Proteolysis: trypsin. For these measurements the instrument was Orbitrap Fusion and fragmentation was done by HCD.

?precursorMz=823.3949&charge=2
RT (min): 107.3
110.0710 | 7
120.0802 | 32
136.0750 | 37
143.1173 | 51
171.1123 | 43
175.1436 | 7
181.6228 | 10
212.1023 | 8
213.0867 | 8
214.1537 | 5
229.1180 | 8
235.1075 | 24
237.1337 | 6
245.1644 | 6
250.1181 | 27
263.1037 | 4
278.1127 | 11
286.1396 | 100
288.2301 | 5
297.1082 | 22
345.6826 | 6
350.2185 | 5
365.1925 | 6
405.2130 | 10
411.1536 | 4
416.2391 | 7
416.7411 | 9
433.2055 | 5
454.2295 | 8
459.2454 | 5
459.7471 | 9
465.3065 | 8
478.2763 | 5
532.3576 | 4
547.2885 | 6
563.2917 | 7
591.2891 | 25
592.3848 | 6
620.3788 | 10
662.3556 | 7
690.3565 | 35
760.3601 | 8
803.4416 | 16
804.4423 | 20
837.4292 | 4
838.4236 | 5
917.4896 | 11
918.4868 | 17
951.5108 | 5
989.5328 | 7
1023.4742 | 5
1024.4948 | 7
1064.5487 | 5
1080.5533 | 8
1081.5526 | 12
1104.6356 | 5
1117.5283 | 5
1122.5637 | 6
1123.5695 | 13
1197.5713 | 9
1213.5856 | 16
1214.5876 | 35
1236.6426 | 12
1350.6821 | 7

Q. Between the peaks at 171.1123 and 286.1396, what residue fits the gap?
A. gap=115.0273; residue=aspartate (D); residue mass=115.0269

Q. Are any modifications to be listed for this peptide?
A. Negative.

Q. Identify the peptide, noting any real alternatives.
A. GLDFPDIQHVINYD
Confidence in the match: 99%

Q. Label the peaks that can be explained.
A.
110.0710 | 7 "Imm-H"
120.0802 | 32 "Imm-F"
136.0750 | 37 "Imm-Y"
143.1173 | 51 "a2"
171.1123 | 43 "b2"
175.1436 | 7 "unknown"
181.6228 | 10 "unknown"
212.1023 | 8 "unknown"
213.0867 | 8 "unknown"
214.1537 | 5 "unknown"
229.1180 | 8 "unknown"
235.1075 | 24 "unknown"
237.1337 | 6 "unknown"
245.1644 | 6 "unknown"
250.1181 | 27 "unknown"
263.1037 | 4 "unknown"
278.1127 | 11 "unknown"
286.1396 | 100 "b3"
288.2301 | 5 "unknown"
297.1082 | 22 "y2"
345.6826 | 6 "unknown"
350.2185 | 5 "internal HVI"
365.1925 | 6 "internal QHV"
405.2130 | 10 "a4"
411.1536 | 4 "y3"
416.2391 | 7 "unknown"
416.7411 | 9 "unknown"
433.2055 | 5 "b4"
454.2295 | 8 "internal PDIQ"
459.2454 | 5 "unknown"
459.7471 | 9 "unknown"
465.3065 | 8 "unknown"
478.2763 | 5 "internal IQHV"
532.3576 | 4 "unknown"
547.2885 | 6 "unknown"
563.2917 | 7 "unknown"
591.2891 | 25 "internal PDIQH"
592.3848 | 6 "unknown"
620.3788 | 10 "unknown"
662.3556 | 7 "unknown"
690.3565 | 35 "internal PDIQHV"
760.3601 | 8 "y6"
803.4416 | 16 "unknown"
804.4423 | 20 "unknown"
837.4292 | 4 "unknown"
838.4236 | 5 "unknown"
917.4896 | 11 "unknown"
918.4868 | 17 "unknown"
951.5108 | 5 "unknown"
989.5328 | 7 "unknown"
1023.4742 | 5 "b9"
1024.4948 | 7 "unknown"
1064.5487 | 5 "unknown"
1080.5533 | 8 "unknown"
1081.5526 | 12 "unknown"
1104.6356 | 5 "unknown"
1117.5283 | 5 "unknown"
1122.5637 | 6 "b10"
1123.5695 | 13 "unknown"
1197.5713 | 9 "unknown"
1213.5856 | 16 "y10"
1214.5876 | 35 "unknown"
1236.6426 | 12 "unknown"
1350.6821 | 7 "unknown"

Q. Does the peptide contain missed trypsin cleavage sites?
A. No missed sites.

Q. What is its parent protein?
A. Putative DEAD-box ATP-dependent RNA helicase 43 (RH43, Q9SZB4), residues 411 to 424; it is shared, with other genes numbering 6.